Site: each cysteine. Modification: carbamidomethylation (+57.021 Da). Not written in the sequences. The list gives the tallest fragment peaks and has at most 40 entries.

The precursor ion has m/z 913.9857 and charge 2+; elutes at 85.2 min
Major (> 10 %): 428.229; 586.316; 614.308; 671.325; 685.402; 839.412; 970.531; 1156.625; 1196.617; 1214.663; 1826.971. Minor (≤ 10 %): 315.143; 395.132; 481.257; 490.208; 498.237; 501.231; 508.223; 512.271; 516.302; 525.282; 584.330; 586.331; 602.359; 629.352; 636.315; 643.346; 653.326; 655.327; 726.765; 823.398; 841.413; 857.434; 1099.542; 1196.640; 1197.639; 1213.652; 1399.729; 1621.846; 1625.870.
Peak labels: 685.402 (y(6)+), 970.531 (y(9)+ +PST), 1156.625 (y(11)+ +SV), 1213.652 (y(12)+ +G), 1399.729 (y(13)+ +W), 315.143 (b(2)+ +WQ), 428.229 (b(3)+ +L), 614.308 (b(4)+ +W), 671.325 (b(5)+ +G), 857.434 (b(7)+ +SV), 1196.617 (y(12)-NH3+), 653.326 (b(5)-H2O+), 839.412 (b(7)-H2O+), 586.316 (a(4)+)
Call: WQLWGSVPSTPVNTVR, 90%
PTMs: none; Elemental formula: C84H127N23O23; Calculated mass: 1825.9475 Da; Precursor mass error: +5.1 ppm; Explained intensity: 59%; Bond coverage: 6 of 15; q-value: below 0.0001; Source protein: Uncharacterized protein C13G7.11 (SPAC13G7.11, Q10275); Residues: 226-241; Organism: Schizosaccharomyces pombe; Residues whose order the peaks leave open: W1-Q2, S6-V7, P8-T10, P11-R16

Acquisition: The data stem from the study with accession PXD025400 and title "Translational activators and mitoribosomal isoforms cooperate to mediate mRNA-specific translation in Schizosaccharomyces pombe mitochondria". The sample analysed here came from Schizosaccharomyces pombe 927. Conditions of this sample: material: mitochondria; extract: anti-cMyc immunoprecipitate. The proteins had been digested by trypsin. Run on timsTOF Pro.